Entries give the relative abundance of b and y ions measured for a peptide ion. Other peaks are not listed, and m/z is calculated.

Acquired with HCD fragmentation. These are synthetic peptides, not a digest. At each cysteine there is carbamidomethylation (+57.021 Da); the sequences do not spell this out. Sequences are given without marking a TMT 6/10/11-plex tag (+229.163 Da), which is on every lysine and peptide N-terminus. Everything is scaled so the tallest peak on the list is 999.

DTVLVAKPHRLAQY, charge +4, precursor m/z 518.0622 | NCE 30
182.0812 | 145 [y1]
345.1971 | 32 [b1]
394.2141 | 16 [y6^2]
414.5821 | 16 [y8^3]
438.2611 | 48 [y9^3]
442.7405 | 258 [y7^2]
446.2448 | 387 [b2]
471.2839 | 81 [y10^3]
508.9786 | 81 [y11^3]
525.9960 | 48 [b10^3]
545.3132 | 999 [b3]
563.6907 | 32 [b11^3]
587.3698 | 129 [b12^3]
593.3840 | 419 [b7^2]
621.3694 | 274 [y8^2]
630.0560 | 435 [b13^3]
650.3621 | 32 [y5]
656.8880 | 677 [y9^2]
658.3973 | 596 [b4]
706.4222 | 612 [y10^2]
757.4657 | 81 [b5]
762.9642 | 210 [y11^2]
787.4210 | 32 [y6]
884.4737 | 370 [y7]

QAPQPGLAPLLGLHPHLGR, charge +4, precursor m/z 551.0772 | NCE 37
175.1190 | 190 [y1]
232.1404 | 50 [y2]
241.6453 | 10 [y4^2]
290.1717 | 40 [y5^2]
345.2245 | 50 [y3]
358.2288 | 400 [b1]
358.7012 | 30 [y6^2]
429.2659 | 999 [b2]
443.7539 | 30 [y8^2]
482.2834 | 60 [y4]
500.2960 | 100 [y9^2]
526.3187 | 60 [b3]
556.8380 | 50 [y10^2]
559.3300 | 40 [y16^3]
579.3362 | 549 [y5]
605.3644 | 130 [y11^2]
615.3600 | 110 [y18^3]
640.8829 | 20 [y12^2]
654.3773 | 330 [b4]
657.3894 | 10 [b17^3]
716.3951 | 170 [y6]
774.4621 | 10 [y15^2]
808.4515 | 80 [b6]
829.4791 | 40 [y7]
886.5006 | 230 [y8]
921.5355 | 20 [b7]
992.5726 | 10 [b8]
999.5847 | 140 [y9]
1112.6687 | 40 [y10]
1209.7214 | 170 [y11]
1280.7585 | 20 [y12]

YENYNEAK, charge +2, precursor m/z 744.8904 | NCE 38
376.2757 | 999 [y1]
393.2336 | 739 [b1]
447.3128 | 919 [y2]
522.2761 | 769 [b2]
576.3555 | 290 [y3]
636.3190 | 579 [b3]
690.3984 | 519 [y4]
799.3824 | 480 [b4]
853.4617 | 310 [y5]
913.4253 | 280 [b5]
967.5046 | 340 [y6]
1042.4679 | 480 [b6]
1096.5472 | 380 [y7]
1113.5050 | 250 [b7]

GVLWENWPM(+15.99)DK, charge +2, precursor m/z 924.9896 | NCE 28
376.2757 | 999 [y1]
386.2601 | 285 [b2]
499.3441 | 428 [b3]
685.4235 | 285 [b4]
735.3909 | 571 [y4]
814.4661 | 285 [b5]
928.5090 | 285 [b6]
1114.5883 | 428 [b7]

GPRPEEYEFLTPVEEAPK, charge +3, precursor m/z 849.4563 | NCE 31
237.1679 | 40 [y2^2]
272.6864 | 10 [y3^2]
376.2757 | 180 [y1]
383.7241 | 30 [b5^2]
448.2454 | 40 [b6^2]
473.3285 | 999 [y2]
499.7896 | 190 [y7^2]
529.7770 | 30 [b7^2]
540.3455 | 20 [b3]
544.3656 | 290 [y3]
550.3135 | 70 [y8^2]
594.2983 | 320 [b8^2]
667.8326 | 539 [b9^2]
673.4082 | 210 [y4]
724.3746 | 509 [b10^2]
774.8984 | 539 [b11^2]
802.4508 | 260 [y5]
823.4248 | 30 [b12^2]
872.9590 | 60 [b13^2]
895.4835 | 20 [b6]
901.5192 | 80 [y6]
937.4803 | 50 [b14^2]
998.5720 | 410 [y7]
1002.0016 | 70 [b15^2]
1037.5201 | 50 [b16^2]
1099.6196 | 70 [y8]
1187.5895 | 70 [b8]
1334.6578 | 40 [b9]
1447.7419 | 40 [b10]
1548.7896 | 30 [b11]

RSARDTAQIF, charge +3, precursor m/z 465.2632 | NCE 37
166.0863 | 300 [y1]
279.1703 | 40 [y2]
350.7244 | 50 [b4^2]
386.2713 | 30 [b1]
408.2379 | 140 [b5^2]
458.7617 | 90 [b6^2]
494.2803 | 380 [b7^2]
558.3096 | 999 [b8^2]
614.8516 | 30 [b9^2]
916.5162 | 10 [b6]
987.5533 | 20 [b7]

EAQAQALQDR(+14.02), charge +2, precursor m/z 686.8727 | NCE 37
189.1346 | 999 [y1]
304.1616 | 60 [y2]
359.2128 | 490 [b1]
430.2499 | 240 [b2]
432.2201 | 60 [y3]
545.3042 | 60 [y4]
558.3085 | 380 [b3]
616.3413 | 110 [y5]
629.3456 | 260 [b4]
744.3999 | 70 [y6]
757.4042 | 330 [b5]
815.4370 | 150 [y7]
828.4413 | 370 [b6]
941.5254 | 150 [b7]
943.4955 | 110 [y8]
1014.5327 | 250 [y9]
1069.5840 | 40 [b8]
1184.6108 | 180 [b9]

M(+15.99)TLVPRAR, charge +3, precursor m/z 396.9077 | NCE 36
175.1190 | 791 [y1]
246.1561 | 153 [y2]
250.1586 | 430 [y4^2]
299.6928 | 111 [y5^2]
356.2348 | 999 [y6^2]
377.2056 | 69 [b1]
402.2572 | 42 [y3]
406.7587 | 389 [y7^2]
472.2834 | 28 [b6^2]
478.2533 | 236 [b2]
499.3099 | 638 [y4]
591.3373 | 97 [b3]
598.3784 | 125 [y5]
711.4624 | 55 [y6]
812.5101 | 69 [y7]